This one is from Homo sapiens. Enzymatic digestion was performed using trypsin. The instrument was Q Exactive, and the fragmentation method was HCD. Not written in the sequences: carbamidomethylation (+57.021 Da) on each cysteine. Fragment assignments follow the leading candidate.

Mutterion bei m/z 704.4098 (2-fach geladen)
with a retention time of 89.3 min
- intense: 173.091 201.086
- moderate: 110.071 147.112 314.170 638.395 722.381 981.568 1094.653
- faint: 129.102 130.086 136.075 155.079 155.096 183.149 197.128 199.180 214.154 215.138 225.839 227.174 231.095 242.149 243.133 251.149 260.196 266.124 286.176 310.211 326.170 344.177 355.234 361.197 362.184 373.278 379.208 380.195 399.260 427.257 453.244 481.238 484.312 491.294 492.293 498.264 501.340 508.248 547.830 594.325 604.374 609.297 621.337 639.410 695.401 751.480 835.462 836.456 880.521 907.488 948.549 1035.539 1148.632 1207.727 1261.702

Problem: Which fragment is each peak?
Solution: [(147.112, "y(1)"), (260.196, "y(2)"), (373.278, "y(3)"), (501.340, "y(4)"), (638.395, "y(5)"), (751.480, "y(6)"), (880.521, "y(7)"), (981.568, "y(8)"), (491.294, "y(8)(2+)"), (1094.653, "y(9)"), (547.830, "y(9)(2+)"), (1207.727, "y(10)"), (604.374, "y(10)(2+)"), (201.086, "b(2)"), (314.170, "b(3)"), (427.257, "b(4)"), (907.488, "b(8)"), (1035.539, "b(9)"), (1148.632, "b(10)"), (1261.702, "b(11)"), (129.102, "y(1)-18"), (130.086, "y(1)-17"), (484.312, "y(4)-17"), (173.091, "a(2)"), (286.176, "a(3)"), (399.260, "a(4)"), (695.401, "precursor-18(2+)"), (197.128, "internal LT-18"), (199.180, "internal LL-28"), (214.154, "internal QL-28"), (215.138, "internal LT"), (227.174, "internal LL"), (231.095, "internal TE"), (242.149, "internal QL"), (243.133, "internal EL"), (251.149, "internal LH"), (266.124, "internal HQ"), (355.234, "internal QLI"), (379.208, "internal LHQ"), (481.238, "internal TELH"), (492.293, "internal LHQL"), (508.248, "internal ELHQ"), (110.071, "immonium H")]

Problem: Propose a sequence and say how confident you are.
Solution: AELLTELHQLIK, confident

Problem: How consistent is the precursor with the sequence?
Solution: That is an error of -5.9 ppm, since the calculated m/z is 704.4139.

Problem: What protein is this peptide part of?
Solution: SAGA-associated factor 29 (SGF29, Q96ES7), residues 11 to 22.